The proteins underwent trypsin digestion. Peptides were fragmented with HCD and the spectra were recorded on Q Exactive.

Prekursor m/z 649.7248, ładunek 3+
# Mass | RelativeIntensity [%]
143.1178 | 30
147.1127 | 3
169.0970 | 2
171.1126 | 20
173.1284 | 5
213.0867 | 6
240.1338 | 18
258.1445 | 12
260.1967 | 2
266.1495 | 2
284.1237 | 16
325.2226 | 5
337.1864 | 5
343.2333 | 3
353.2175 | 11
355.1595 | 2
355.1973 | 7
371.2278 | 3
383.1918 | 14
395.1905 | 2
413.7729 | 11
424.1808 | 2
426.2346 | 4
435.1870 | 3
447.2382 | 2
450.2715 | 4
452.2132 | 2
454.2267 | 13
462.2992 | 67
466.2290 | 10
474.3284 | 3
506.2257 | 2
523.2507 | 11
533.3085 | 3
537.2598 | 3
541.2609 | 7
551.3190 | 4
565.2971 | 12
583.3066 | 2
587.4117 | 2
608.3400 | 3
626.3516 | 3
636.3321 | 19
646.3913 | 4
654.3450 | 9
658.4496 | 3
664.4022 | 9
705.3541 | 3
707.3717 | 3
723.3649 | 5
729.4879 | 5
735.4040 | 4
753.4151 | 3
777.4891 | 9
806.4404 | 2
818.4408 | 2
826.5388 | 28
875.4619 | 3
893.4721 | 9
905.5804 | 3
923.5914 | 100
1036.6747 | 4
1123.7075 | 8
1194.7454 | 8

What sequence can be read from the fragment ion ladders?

The neutral mass is 1946.153 Da for the 3+ precursor at m/z 649.7248.

y ions, from the C-terminus, starting at water plus a proton (19.018):
y1 147.1127: +128.0949 = K
y2 260.1967: +113.0840 = L/I
y4 474.3284: +214.1317 = a gap that may be L/I + T (this step gives no order)
y5 587.4117: +113.0833 = L/I
y6 658.4496: +71.0379 = A
y7 729.4879: +71.0383 = A
y8 826.5388: +97.0509 = P
y9 923.5914: +97.0526 = P
y10 1036.6747: +113.0833 = L/I
y11 1123.7075: +87.0328 = S
y12 1194.7454: +71.0379 = A
Final y -> MH+: 752.41 = an open gap

b ions, from the N-terminus, starting at a proton (1.007):
b2 171.1126: +170.1053 = a gap that may be A + V, or G + L/I (this step gives no order)
b3 258.1445: +87.0319 = S
b4 371.2278: +113.0833 = L/I
b6 583.3066: +212.0788 = a gap that may be D + P (this step gives no order)
b7 654.3450: +71.0384 = A
b8 753.4151: +99.0701 = V

Together the steps give [170.1053 Da]SL[212.0788 Da]AVASLPPAAL[214.1317 Da]LK, with each open stretch written as its mass. L stands for leucine or isoleucine, which have the same mass.

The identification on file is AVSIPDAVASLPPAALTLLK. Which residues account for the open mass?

170.1053: AV, 170.106 by calculation
212.0788: PD, 212.080 by calculation
214.1317: TL, 214.132 by calculation
Total: 1946.145 Da calculated, 1946.153 Da from the precursor.

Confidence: 0.99
Fragment annotation: {"923.5914": "y9", "462.2992": "y9++", "143.1178": "a2", "826.5388": "y8", "171.1126": "b2", "636.3321": "b7-H2O", "240.1338": "b3-H2O", "284.1237": "internal-PDA", "383.1918": "internal-PDAV", "454.2267": "internal-PDAVA", "565.2971": "b6-H2O", "258.1445": "b3", "353.2175": "b4-H2O", "413.7729": "y8++", "654.3450": "b7", "893.4721": "b10-H2O", "1194.7454": "y12", "1123.7075": "y11", "541.2609": "internal-PDAVAS", "213.0867": "internal-PD", "337.1864": "internal-PPAA", "729.4879": "y7", "1036.6747": "y10", "450.2715": "b5-H2O", "735.4040": "b8-H2O", "551.3190": "internal-PPAALT", "658.4496": "y6", "147.1127": "y1", "626.3516": "a7", "905.5804": "y9-H2O", "474.3284": "y4", "343.2333": "a4", "753.4151": "b8", "371.2278": "b4", "260.1967": "y2", "266.1495": "internal-PPA", "806.4404": "b9-H2O", "583.3066": "b6", "587.4117": "y5", "169.0970": "internal-PA"}